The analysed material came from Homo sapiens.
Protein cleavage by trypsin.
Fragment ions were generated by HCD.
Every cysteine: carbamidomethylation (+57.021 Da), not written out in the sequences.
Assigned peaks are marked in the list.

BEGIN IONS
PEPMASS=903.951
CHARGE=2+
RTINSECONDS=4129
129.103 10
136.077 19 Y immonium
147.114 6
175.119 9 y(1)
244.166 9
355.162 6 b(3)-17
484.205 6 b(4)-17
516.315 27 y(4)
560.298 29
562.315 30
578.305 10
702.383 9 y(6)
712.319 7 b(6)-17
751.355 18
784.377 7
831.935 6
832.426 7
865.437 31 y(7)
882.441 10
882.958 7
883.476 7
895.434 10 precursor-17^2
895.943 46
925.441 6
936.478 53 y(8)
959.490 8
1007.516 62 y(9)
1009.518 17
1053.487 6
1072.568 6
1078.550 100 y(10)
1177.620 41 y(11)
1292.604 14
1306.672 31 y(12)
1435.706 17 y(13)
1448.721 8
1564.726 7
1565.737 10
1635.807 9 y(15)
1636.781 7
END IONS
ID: (carb)-KAEEEVAAAYADELVR
How sure: 99%
Runners-up: nothing close
Formula: C77H123N21O29
Calculated monoisotopic mass: 1805.8796 Da
Share of listed intensity explained: 60%
Bonds covered: 11 of 15
Protein: E3 ubiquitin-protein ligase RNF216 (RNF216, Q9NWF9)
Residues: 589-604
Measured neutral mass: 1805.887 Da
Stretches of unproven order: A2-E3, A11-D12, E13-V15